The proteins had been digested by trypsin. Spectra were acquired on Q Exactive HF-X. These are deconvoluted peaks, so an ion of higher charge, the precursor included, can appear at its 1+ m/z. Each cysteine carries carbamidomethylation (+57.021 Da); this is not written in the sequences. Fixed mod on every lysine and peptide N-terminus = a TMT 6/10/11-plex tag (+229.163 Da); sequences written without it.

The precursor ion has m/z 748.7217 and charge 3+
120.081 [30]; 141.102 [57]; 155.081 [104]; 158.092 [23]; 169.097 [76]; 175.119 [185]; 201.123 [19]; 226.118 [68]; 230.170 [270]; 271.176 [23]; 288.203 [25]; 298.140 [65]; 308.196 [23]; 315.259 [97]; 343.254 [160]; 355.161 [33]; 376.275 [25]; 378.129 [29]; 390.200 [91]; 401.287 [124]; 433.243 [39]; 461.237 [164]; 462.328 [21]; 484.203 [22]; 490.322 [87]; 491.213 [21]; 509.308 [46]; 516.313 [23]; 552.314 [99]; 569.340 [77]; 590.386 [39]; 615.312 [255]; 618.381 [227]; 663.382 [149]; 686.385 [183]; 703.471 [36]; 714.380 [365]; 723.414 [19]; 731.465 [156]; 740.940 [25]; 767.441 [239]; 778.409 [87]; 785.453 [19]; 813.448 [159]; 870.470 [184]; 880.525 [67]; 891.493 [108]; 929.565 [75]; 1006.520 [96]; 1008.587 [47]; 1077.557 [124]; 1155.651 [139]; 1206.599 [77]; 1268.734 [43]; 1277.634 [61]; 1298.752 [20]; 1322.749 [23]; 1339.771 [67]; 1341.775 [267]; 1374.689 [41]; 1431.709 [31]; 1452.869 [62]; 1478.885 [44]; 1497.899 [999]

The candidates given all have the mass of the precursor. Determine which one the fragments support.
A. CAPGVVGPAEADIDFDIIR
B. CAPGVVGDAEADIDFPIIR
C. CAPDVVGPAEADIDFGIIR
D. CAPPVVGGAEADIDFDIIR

Candidate A. Per candidate, the matched b and y ions number 19 for A, 11 for B, 5 for C and 13 for D.

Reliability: 0.99
Ion assignments:
m/z 120.081: immonium F
m/z 158.092: y1-NH3
m/z 175.119: y1
m/z 226.118: internal APG
m/z 230.170: tag ion
m/z 271.176: y2-NH3
m/z 288.203: y2
m/z 298.140: internal PAE
m/z 355.161: internal GPAE
m/z 378.129: internal DFD
m/z 390.200: b1
m/z 401.287: y3
m/z 433.243: a2
m/z 461.237: b2
m/z 484.203: internal PAEAD
m/z 491.213: internal DIDF
m/z 516.313: y4
m/z 615.312: b4
m/z 663.382: y5
m/z 686.385: a5
m/z 714.380: b5
m/z 778.409: y6
m/z 785.453: a6
m/z 813.448: b6
m/z 870.470: b7
m/z 891.493: y7
m/z 1006.520: y8
m/z 1077.557: y9
m/z 1206.599: y10
m/z 1277.634: y11
m/z 1374.689: y12
m/z 1431.709: y13